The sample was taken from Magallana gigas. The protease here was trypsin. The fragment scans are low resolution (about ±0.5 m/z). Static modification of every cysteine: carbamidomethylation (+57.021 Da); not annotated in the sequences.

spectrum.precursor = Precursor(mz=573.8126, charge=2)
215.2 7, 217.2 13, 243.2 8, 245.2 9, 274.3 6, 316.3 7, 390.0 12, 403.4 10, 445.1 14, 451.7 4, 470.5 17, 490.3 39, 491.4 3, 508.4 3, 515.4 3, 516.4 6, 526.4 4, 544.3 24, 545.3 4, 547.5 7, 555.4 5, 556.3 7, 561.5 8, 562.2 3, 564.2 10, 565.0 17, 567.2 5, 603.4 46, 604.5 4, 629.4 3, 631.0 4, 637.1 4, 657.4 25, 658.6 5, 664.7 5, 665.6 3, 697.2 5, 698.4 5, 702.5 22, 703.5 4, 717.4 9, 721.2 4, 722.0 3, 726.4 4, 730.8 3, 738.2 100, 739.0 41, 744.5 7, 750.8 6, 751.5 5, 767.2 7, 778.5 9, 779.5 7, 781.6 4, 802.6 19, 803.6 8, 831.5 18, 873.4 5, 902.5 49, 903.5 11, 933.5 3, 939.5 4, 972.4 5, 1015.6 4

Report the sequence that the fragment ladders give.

Precursor: m/z 573.8126; charge: 2+; neutral mass: 1145.611 Da.

For the y series, read from the C-terminus and start from water plus a proton (19.018):
y2 274.3: +255.3 = a gap (could be R + V, in either order)
y3 403.4: +129.1 = E
y4 490.3: +86.9 = S
y5 603.4: +113.1 = L/I
y6 702.5: +99.1 = V
y7 831.5: +129.0 = E
y8 902.5: +71.0 = A
y9 1015.6: +113.1 = L/I
Subtracting the last y ion from MH+: 131.0 = M

Take a proton (1.007) as the start and read the b series from the N-terminus:
b2 245.2: +244.2 = a gap (could be D + E, or F + P, or L/I + M, or M(+15.99) + P, in either order)
b3 316.3: +71.1 = A
b4 445.1: +128.8 = E
b5 544.3: +99.2 = V
b6 657.4: +113.1 = L/I
b7 744.5: +87.1 = S
Mass difference, last b ion to MH+ minus H2O: 384.1 = a gap, not read here

Sequence with mass gaps: MLAEVLSE<gap 255.3>. I and L are not distinguished.

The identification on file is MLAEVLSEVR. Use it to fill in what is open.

- VR: calculated 255.170, observed 255.3
Calculated mass 1145.611 Da; observed 1145.611 Da.

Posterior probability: 0.99
Matched peaks: 217.2 a2 | 245.2 b2 | 274.3 y2 | 316.3 b3 | 403.4 y3 | 445.1 b4 | 490.3 y4 | 491.4 y4 M+1 | 508.4 y9^2 | 516.4 a5 | 526.4 b5-18 | 544.3 b5 | 545.3 b5 M+1 | 565.0 precursor-18^2 | 603.4 y5 | 604.5 y5 M+1 | 629.4 a6 | 657.4 b6 | 658.6 b6 M+1 | 702.5 y6 | 703.5 y6 M+1 | 726.4 b7-18 | 744.5 b7 | 831.5 y7 | 902.5 y8 | 903.5 y8 M+1 | 1015.6 y9